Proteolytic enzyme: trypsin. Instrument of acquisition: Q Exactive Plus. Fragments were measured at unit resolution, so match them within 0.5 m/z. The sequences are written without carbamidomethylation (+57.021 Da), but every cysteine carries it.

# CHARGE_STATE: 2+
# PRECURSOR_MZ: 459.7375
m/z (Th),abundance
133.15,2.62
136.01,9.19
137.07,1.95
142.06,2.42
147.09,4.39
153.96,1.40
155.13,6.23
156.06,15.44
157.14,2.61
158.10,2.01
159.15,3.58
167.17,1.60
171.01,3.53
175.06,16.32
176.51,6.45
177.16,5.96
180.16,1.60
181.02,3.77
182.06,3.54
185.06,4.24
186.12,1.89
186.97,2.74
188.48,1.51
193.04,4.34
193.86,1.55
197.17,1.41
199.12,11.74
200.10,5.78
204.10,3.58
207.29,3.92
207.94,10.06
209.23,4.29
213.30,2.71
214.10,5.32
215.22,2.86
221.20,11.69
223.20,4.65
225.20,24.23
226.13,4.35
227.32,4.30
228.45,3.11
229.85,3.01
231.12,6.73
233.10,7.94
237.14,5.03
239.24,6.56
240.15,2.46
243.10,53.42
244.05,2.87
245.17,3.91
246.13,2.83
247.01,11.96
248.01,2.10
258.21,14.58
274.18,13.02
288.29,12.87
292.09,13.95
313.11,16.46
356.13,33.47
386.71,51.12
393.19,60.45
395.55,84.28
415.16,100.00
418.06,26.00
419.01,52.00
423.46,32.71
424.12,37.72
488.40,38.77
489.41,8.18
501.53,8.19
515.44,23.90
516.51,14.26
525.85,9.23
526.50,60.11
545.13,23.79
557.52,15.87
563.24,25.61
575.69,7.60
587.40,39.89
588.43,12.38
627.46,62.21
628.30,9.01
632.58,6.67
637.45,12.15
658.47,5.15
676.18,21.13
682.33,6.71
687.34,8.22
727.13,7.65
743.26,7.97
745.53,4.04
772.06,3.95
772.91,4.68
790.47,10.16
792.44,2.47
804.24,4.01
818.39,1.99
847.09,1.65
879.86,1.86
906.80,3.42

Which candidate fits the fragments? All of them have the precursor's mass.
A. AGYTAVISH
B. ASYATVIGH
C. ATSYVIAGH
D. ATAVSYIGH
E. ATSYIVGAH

A = AGYTAVISH. In terms of matched b and y ions, the counts are 14 for A, 7 for B, 6 for C, 8 for D and 5 for E.

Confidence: 99%
Fragment annotation: 136.01 = immonium Y | 156.06 = y1 | 243.10 = y2 | 274.18 = b3-H2O | 292.09 = b3 | 356.13 = y3 | 393.19 = b4 | 395.55 = y7²⁺ | 424.12 = y8²⁺ | 563.24 = b6 | 627.46 = y6 | 628.30 = y6 13C | 790.47 = y7